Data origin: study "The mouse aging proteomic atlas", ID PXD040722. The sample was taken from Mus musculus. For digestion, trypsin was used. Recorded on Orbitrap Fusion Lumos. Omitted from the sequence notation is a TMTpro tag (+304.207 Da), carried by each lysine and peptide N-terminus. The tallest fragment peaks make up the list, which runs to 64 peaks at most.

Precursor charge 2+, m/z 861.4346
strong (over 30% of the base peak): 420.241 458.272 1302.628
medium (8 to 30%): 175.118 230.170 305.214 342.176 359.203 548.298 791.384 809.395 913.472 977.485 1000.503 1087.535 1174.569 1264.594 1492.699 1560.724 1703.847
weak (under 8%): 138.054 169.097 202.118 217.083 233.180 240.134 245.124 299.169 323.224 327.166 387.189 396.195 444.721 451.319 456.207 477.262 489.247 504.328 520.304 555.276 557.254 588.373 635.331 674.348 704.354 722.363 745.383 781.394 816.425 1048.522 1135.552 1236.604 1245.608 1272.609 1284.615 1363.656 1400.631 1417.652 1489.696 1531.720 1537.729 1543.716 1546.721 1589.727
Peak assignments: 175.118 y1, 359.203 y3, 458.272 y4, 674.348 y6, 745.383 y7, 816.425 y8, 913.472 y9, 1000.503 y10, 1087.535 y11, 1174.569 y12, 1245.608 y13, 1302.628 y14, 420.241 b1, 477.262 b2, 548.298 b3, 635.331 b4, 722.363 b5, 809.395 b6, 977.485 b8, 1048.522 b9, 1135.552 b10, 1264.594 b11, 1363.656 b12, 245.124 y2-NH3, 342.176 y3-NH3, 1284.615 y14-H2O, 704.354 b5-H2O, 791.384 b6-H2O, 520.304 a3, 781.394 a6, 1236.604 a11, 169.097 PA internal, 217.083 SE internal, 240.134 PAA internal, 327.166 SPAA internal, 387.189 ASEV internal, 456.207 PAASE internal, 555.276 PAASEV internal, 305.214 cleaved tag
Leading candidate: DGASSSPAASEVPSR
Certainty: confident
Modified residues: only the fixed ones
Formula: C64[13C]7H117N19[15N]2O28
Mass error: -0.3 ppm
Cleavages seen: 13 of 14
Source protein: Ubiquitin carboxyl-terminal hydrolase MINDY-2 (Mindy2, Q6PDI6)
Species: Mus musculus
Order not fixed by the main ion series: P13-S14